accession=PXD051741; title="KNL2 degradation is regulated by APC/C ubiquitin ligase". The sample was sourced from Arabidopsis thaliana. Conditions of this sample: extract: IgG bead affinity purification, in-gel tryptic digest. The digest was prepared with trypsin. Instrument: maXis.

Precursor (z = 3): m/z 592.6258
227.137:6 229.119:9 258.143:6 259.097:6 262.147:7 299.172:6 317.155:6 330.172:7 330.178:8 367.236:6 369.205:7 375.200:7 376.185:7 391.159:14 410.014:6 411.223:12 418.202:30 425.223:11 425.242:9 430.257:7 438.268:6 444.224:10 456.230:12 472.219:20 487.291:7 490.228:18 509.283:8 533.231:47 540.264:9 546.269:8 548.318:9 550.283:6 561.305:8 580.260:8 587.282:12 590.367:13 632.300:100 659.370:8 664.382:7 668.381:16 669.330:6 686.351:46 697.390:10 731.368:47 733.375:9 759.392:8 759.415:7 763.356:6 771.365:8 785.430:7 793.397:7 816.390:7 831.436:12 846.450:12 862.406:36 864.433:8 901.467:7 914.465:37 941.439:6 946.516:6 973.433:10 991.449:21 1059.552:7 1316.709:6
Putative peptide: FGAVDPVVEMVVDNER
Confidence: 99%
Not ruled out: none in contention
PTMs: none; Calculated mass: 1774.8560 Da; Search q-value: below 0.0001; Order not fixed by the main ion series: F1-V4, N14-R16
Annotation:
ion	m/z
y5+	632.30
y4+	533.23
y6+	731.37
b7+	686.35
b9+	914.47
y7+	862.41
y3+	418.20
y8+	991.45
b5-H2O+	472.22
b5+	490.23
int(VDPV)	411.22
b6+	587.28
y8-H2O+	973.43
int(PVVE)	425.24
int(VE)	229.12
b4+	375.20
b8+	785.43